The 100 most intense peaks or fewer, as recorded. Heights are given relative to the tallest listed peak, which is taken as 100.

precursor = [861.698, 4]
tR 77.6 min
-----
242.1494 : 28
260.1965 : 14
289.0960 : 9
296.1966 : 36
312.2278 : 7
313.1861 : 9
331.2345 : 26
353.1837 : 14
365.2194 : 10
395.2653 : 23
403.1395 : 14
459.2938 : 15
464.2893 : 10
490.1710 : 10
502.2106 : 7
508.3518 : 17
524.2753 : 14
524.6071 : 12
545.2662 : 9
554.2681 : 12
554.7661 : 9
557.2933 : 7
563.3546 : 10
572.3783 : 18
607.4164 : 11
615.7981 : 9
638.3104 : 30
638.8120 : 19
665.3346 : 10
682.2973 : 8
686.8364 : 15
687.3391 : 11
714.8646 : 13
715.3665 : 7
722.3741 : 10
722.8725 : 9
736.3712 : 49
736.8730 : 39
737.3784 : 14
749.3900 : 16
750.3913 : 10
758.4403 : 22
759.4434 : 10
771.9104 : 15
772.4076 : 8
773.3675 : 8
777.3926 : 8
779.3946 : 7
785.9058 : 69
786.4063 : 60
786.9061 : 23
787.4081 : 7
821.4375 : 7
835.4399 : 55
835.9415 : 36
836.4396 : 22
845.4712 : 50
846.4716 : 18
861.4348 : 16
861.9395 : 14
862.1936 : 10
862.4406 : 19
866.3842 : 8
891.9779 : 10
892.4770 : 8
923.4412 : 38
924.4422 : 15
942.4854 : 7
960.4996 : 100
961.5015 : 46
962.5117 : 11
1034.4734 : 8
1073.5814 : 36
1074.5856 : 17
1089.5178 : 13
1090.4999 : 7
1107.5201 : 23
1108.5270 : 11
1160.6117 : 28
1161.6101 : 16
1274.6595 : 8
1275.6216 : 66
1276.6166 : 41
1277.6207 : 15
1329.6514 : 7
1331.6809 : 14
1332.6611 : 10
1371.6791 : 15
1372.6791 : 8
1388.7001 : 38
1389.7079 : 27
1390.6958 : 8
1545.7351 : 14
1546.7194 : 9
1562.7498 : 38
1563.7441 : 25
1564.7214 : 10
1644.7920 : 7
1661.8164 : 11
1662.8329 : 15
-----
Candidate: LQAEGHLC[Propionamide]PSPAPVVVIVC[Propionamide]GGNSIDSGELQALK
Match confidence: 99%
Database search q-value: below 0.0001; From protein: L-serine deaminase (SDSL, A5PKH5); Position in protein: 291-323; Measured neutral mass: 3442.763 Da; Order taken from the database: L1-Q2, E4-L7, P9-S10, P11-A12, G27-E28, L32-K33
Interpreted peaks: 242.1494 [b2] | 260.1965 [y2] | 289.0960 [int. C[Propionamide]GG] | 296.1966 [int. PVV] | 312.2278 [int. VVI] | 313.1861 [b3] | 331.2345 [y3] | 353.1837 [int. PSPA] | 365.2194 [int. PAPV] | 395.2653 [int. PVVV] | 403.1395 [int. C[Propionamide]GGN] | 459.2938 [y4] | 464.2893 [int. PAPVV] | 508.3518 [int. PVVVI] | 545.2662 [b10-H2O++] | 554.2681 [b10++] | 554.7661 [b10++ iso1] | 563.3546 [int. PAPVVV] | 572.3783 [y5] | 607.4164 [int. PVVVIV] | 638.3104 [b12++] | 638.8120 [b12++ iso1] | 686.8364 [b13++] | 687.3391 [b13++ iso1] | 736.3712 [b14++] | 736.8730 [b14++ iso1] | 737.3784 [b14++ iso2] | 749.3900 [b7] | 750.3913 [b7 iso1] | 758.4403 [y7] | 759.4434 [y7 iso1] | 773.3675 [y15-NH3++] | 777.3926 [b15-NH3++] | 785.9058 [b15++] | 786.4063 [b15++ iso1] | 786.9061 [b15++ iso2] | 787.4081 [b15++ iso3] | 835.4399 [b16++] | 835.9415 [b16++ iso1] | 836.4396 [b16++ iso2] | 845.4712 [y8] | 846.4716 [y8 iso1] | 891.9779 [b17++] | 892.4770 [b17++ iso1] | 923.4412 [b8] | 924.4422 [b8 iso1] | 942.4854 [y9-H2O] | 960.4996 [y9] | 961.5015 [y9 iso1] | 962.5117 [y9 iso2] | 1073.5814 [y10] | 1074.5856 [y10 iso1] | 1089.5178 [b10-H2O] | 1090.4999 [b10-NH3] | 1107.5201 [b10] | 1108.5270 [b10 iso1] | 1160.6117 [y11] | 1161.6101 [y11 iso1] | 1274.6595 [y12] | 1275.6216 [b12] | 1276.6166 [b12 iso1] | 1277.6207 [b12 iso2] | 1331.6809 [y13] | 1371.6791 [y14-NH3] | 1372.6791 [y14-NH3 iso1] | 1388.7001 [y14] | 1389.7079 [y14 iso1] | 1545.7351 [y15-NH3] | 1562.7498 [y15] | 1563.7441 [y15 iso1] | 1644.7920 [y16-NH3] | 1661.8164 [y16] | 1662.8329 [y16 iso1]

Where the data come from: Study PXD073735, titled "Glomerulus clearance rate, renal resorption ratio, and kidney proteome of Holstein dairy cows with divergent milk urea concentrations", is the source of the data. The biological material was derived from Bos taurus. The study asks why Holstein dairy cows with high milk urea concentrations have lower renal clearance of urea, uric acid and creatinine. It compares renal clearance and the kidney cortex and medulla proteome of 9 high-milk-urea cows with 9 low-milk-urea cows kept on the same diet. The sample: strain: German Holstein; material: kidney cortex and medulla; medium: total mixed ration, 15% crude protein. Protease for the digest: trypsin. Acquisition instrument: Q Exactive HF.